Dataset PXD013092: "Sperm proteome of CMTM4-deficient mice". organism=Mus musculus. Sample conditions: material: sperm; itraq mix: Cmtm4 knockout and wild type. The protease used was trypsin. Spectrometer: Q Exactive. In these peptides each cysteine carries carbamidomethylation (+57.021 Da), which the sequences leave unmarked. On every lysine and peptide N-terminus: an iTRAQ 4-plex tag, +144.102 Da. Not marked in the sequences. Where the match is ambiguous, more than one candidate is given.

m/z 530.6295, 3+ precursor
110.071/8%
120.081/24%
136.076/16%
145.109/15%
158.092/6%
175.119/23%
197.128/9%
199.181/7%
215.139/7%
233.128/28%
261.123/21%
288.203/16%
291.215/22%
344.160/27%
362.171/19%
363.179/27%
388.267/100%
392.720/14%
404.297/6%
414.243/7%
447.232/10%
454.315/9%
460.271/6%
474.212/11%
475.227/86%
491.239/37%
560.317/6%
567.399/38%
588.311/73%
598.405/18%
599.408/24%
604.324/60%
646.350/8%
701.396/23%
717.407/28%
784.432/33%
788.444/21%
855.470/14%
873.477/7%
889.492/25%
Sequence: SNEILTAIIQGMR (confidence 99%)
PTMs: only the fixed ones
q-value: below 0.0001
Source protein: Importin subunit beta-1 (Kpnb1, P70168)
Residues: 170-182
Order not fixed by the main ion series: S1-E3, G11-M12
Assigned peaks: 145.11 intact tag, 158.09 y1-NH3, 175.12 y1, 197.13 int. LT-H2O, 215.14 int. LT, 363.18 y3, 447.23 a3, 474.21 y4-NH3, 475.23 b3, 491.24 y4, 560.32 a4, 588.31 b4, 604.32 y5, 701.40 b5, 717.41 y6, 784.43 b6-H2O, 788.44 y7, 855.47 b7-H2O, 873.48 b7, 889.49 y8